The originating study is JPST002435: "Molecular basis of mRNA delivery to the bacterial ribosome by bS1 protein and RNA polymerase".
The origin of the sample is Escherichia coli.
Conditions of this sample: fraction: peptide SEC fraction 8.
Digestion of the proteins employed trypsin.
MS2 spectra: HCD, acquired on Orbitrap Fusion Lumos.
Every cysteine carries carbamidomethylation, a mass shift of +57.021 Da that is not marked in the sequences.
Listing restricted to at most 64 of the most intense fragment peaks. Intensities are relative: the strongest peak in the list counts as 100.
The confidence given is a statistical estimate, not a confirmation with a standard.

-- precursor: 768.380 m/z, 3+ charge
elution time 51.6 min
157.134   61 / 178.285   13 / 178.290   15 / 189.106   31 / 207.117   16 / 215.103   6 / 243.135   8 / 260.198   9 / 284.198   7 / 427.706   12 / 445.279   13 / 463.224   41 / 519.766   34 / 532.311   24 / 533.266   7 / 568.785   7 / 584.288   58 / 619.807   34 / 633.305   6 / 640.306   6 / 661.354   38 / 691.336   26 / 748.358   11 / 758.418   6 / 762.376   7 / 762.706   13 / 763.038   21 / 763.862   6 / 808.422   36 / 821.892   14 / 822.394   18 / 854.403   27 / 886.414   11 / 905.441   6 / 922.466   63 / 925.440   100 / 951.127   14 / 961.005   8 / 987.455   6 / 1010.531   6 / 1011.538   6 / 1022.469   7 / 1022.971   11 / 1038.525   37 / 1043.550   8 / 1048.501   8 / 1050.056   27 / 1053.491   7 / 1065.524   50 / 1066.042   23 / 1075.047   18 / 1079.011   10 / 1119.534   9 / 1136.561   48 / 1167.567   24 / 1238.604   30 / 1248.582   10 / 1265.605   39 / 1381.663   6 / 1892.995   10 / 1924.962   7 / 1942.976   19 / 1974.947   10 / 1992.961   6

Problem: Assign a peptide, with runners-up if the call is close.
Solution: RPPSSDVDAIEAE[+14.0157]NFESGGALK
Assignment confidence: 0.90
Close rivals: none

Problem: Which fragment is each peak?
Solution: 925.440 = b9, 922.466 = y9, 584.288 = b11++, 1065.524 = y10, 1136.561 = y11, 463.224 = b9++, 1265.605 = y12, 661.354 = y7, 1038.525 = b10, 808.422 = y8, 619.807 = b12++, 519.766 = b10++, 1238.604 = b12, 854.403 = b8, 691.336 = b13++, 532.311 = y6, 1167.567 = b11, 763.038 = precursor-NH3+++ iso1, 822.394 = b15++ iso1, 821.892 = b15++, 445.279 = y5, 762.706 = precursor-NH3+++, 427.706 = b8++, 1022.971 = b20++ iso1, 748.358 = b14++, 886.414 = b16++, 1248.582 = y12-NH3, 1079.011 = b21++, 260.198 = y2, 1119.534 = y11-NH3, 243.135 = int(IE), 1048.501 = y10-NH3, 1022.469 = b20++, 762.376 = precursor-H2O+++, 533.266 = y10++, 568.785 = y11++, 633.305 = y12++, 1381.663 = b13, 1011.538 = a10 iso1, 1010.531 = a10, 215.103 = int(DV), 640.306 = b6, 905.441 = y9-NH3

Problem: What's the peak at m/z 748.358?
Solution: The annotation at m/z 748.358 is b14++, which stands for the first 14 residues (RPPSSDVDAIEAEN), charge 2+.

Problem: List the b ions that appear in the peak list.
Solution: b6, b8, b9, b10, b11, b12, b13, b14, b15, b16, b20 and b21.

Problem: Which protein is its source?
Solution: ECF RNA polymerase sigma-E factor (rpoE, P0AGB8), residues 92 to 113.